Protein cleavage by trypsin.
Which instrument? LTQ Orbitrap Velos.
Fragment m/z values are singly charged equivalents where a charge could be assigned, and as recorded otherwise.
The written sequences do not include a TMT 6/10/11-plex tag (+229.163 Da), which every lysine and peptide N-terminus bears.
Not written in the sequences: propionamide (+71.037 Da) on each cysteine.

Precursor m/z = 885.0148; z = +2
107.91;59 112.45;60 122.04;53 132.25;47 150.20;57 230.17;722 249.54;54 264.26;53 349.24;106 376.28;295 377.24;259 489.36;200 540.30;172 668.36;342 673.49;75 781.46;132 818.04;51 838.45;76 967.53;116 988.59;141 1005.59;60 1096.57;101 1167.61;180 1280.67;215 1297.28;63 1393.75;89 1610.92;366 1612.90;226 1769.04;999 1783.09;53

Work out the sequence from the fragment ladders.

Precursor m/z 885.0148 at 2+ works out to 1768.015 Da neutral mass.

We read the y series from the C-terminus, starting from water plus a proton (19.018):
y1 376.28: +357.26 = K(+229.16)
y2 489.36: +113.08 = L/I
y4 673.49: +184.13 = possibly A + L/I
y(n) 988.59: +315.10 = unidentified residues
Delta (MH+ - last y): 780.43 = unidentified residues

The b ladder begins at 1.007 (a proton) and is read from the N-terminus:
b1 377.24: +376.23 = F with the terminal +229.16
b2 540.30: +163.06 = Y
b3 668.36: +128.06 = Q
b4 781.46: +113.10 = L/I
b(n) 967.53: +186.07 = possibly W, or A + D, or E + G
b(n) 1096.57: +129.04 = E
b(n) 1167.61: +71.04 = A
Subtract the last b ion from the whole peptide (MH+, less water): 583.40 = unidentified residues

Joining the ladders at b 1167.61 and y 489.36: 113.06 = L/I

Reading, N- to C-terminus: FYQL[186.07 Da]EALLK (unresolved stretches are given as masses). L = Leu or Ile.

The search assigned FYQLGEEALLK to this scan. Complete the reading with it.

- GE: calculated 186.064, observed 186.07
Total: 1768.018 Da calculated, 1768.015 Da from the precursor.

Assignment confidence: 99%
Assigned peaks:
1769.04	precursor
230.17	intact tag
668.36	b3
376.28	y1
377.24	b1
1280.67	b9
489.36	y2
1167.61	b8
540.30	b2
988.59	y7
781.46	b4
967.53	b6
349.24	a1
1096.57	b7
1393.75	b10
838.45	b5
673.49	y4